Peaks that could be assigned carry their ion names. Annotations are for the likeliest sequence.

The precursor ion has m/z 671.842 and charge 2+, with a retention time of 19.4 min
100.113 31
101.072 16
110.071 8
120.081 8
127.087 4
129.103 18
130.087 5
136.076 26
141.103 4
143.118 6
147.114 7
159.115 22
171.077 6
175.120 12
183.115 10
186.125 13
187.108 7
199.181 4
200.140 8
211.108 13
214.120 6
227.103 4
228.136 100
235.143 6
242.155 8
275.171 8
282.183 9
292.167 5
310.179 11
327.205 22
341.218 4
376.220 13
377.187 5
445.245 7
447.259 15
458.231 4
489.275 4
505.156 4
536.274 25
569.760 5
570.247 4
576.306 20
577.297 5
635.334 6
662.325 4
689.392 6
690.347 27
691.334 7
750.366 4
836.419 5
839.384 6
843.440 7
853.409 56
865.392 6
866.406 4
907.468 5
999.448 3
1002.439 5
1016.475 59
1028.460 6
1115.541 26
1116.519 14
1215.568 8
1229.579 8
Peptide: no reliable match
Neutral mass: 1341.669 Da

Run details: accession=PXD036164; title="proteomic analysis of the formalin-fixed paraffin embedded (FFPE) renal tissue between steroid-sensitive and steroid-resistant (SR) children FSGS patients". The origin of the sample is Homo sapiens. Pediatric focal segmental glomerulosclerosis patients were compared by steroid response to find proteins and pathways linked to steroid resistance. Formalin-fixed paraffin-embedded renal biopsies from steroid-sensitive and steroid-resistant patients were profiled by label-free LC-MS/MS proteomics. Conditions of this sample: material: kidney biopsy, formalin-fixed paraffin-embedded; clinical group: focal segmental glomerulosclerosis (children). The enzyme used for digestion was trypsin. Fragmentation: HCD; instrument: Q Exactive HF.